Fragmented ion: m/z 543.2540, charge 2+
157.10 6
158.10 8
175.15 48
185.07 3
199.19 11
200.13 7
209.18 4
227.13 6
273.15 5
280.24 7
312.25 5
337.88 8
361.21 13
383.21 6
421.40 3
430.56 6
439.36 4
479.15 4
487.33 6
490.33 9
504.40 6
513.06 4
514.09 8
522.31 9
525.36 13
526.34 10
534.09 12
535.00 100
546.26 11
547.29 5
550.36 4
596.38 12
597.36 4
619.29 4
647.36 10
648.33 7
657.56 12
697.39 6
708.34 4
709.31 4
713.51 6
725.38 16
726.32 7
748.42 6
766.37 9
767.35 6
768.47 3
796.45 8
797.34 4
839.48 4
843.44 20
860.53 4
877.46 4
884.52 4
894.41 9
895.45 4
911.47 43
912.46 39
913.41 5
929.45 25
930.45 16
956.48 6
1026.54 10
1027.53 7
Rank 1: RYFEEADR (firm, 99%)
Modifications: none; Chemical formula: C47H68N14O16; Theoretical neutral mass: 1084.4938 Da; Mass error: -0.3 ppm; Cleavages seen: 7 of 7; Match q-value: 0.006; Measured neutral mass: 1084.493 Da
Annotated peaks: [(175.15, "y1"), (361.21, "y3"), (490.33, "y4"), (619.29, "y5"), (766.37, "y6"), (929.45, "y7"), (596.38, "b4"), (725.38, "b5"), (796.45, "b6"), (911.47, "b7"), (157.10, "y1-H2O"), (158.10, "y1-NH3"), (273.15, "y2-NH3"), (748.42, "y6-H2O"), (708.34, "b5-NH3"), (894.41, "b7-NH3"), (439.36, "a3"), (697.39, "a5"), (534.09, "p-H2O 2+"), (597.36, "b4 isotope"), (726.32, "b5 isotope"), (767.35, "y6 isotope"), (797.34, "b6 isotope"), (895.45, "b7-NH3 isotope"), (930.45, "y7 isotope")]

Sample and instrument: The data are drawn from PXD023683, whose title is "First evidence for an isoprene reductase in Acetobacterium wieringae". The sample: organism: enrichment culture (Acetobacterium wieringae and Comamonas sp.); material: cells; medium: H2/bicarbonate minimal medium; treatment: no isoprene; time: 10 days. Digested with trypsin. Acquired on Orbitrap Fusion Lumos with HCD. Fragment tolerance: 0.5 m/z.